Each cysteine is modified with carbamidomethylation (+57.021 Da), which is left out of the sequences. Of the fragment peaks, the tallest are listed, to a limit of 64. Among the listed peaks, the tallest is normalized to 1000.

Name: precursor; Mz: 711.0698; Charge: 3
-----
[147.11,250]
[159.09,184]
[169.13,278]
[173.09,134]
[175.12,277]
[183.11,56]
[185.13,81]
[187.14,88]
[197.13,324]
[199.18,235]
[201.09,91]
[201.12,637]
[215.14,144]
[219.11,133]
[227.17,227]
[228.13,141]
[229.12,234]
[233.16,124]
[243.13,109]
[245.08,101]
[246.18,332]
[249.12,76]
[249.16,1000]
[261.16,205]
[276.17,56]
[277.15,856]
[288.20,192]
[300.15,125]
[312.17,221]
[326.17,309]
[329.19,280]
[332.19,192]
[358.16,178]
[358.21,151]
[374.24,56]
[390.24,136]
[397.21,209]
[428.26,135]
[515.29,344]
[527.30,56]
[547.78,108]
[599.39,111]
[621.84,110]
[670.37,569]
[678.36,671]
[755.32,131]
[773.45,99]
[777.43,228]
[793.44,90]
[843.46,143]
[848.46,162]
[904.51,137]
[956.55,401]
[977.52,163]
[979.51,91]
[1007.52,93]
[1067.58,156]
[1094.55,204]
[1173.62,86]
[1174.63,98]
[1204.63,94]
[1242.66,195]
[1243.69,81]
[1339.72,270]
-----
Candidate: LYILFAAPPEKDILWDVK
Estimated probability: 90%
Chemical formula: C105H159N21O26 | Calculated mass: 2130.1765 Da | Precursor error: +5.2 ppm | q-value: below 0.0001 | Protein: Leucine--tRNA ligase, mitochondrial (LARS2, Q15031) | Observed mass: 2130.188 Da
Fragment assignments: 147.11: y1, 159.09: imm(W), 246.18: y2, 249.16: a2, 277.15: b2, 332.19: internal-LFA, 374.24: internal-ILF, 390.24: b3, 621.84: y10^2, 670.37: y11^2, 773.45: y6, 1242.66: y10, 1243.69: b11, 1339.72: y11

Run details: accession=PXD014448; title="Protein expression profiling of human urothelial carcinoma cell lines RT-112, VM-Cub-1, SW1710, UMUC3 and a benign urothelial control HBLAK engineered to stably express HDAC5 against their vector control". The biological material was derived from Homo sapiens. Protease for the digest: trypsin. The fragmentation method was HCD, and the measurements were made on Q Exactive.